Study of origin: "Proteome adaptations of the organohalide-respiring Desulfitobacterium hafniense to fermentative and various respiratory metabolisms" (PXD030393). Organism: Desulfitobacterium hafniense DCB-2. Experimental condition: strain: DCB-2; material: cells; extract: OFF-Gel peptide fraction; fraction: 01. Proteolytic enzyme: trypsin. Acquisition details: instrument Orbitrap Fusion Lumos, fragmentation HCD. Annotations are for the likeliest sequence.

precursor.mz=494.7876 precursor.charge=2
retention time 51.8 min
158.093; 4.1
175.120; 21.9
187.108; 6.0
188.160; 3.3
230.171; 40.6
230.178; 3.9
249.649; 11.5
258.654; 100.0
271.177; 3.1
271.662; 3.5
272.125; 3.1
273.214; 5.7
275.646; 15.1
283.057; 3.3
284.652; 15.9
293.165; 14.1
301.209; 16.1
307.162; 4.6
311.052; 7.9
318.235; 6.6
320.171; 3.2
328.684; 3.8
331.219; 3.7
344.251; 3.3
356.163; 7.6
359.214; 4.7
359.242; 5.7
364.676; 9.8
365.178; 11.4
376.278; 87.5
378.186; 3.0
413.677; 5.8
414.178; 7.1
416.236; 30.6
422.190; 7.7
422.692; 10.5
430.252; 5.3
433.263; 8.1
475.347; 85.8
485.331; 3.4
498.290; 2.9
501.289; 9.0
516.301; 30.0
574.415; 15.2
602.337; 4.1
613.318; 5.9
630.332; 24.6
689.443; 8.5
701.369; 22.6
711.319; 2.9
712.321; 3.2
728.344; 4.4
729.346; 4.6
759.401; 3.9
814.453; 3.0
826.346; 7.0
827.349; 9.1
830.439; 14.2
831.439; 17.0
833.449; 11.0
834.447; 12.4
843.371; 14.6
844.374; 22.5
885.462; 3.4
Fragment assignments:
| m/z | ion |
|---|---|
| 175.120 | y1 +R |
| 359.242 | y3 +AI |
| 359.214 | b1 +[+229.1629]-E |
| 430.252 | b2 +A |
| 501.289 | b3 +A |
| 630.332 | b4 +E |
| 701.369 | b5 +A |
| 814.453 | b6 +I |
| 158.093 | y1-NH3 |
| 271.177 | y2-NH3 |
| 331.219 | a1 |
| 602.337 | a4 |
| 230.171 | cleaved tag |
Interpretation: [+229.1629]-EAAEAIR
Estimated confidence: probable
Monoisotopic mass: 987.5552 Da
Share of listed intensity explained: 18%
Order taken from the database: none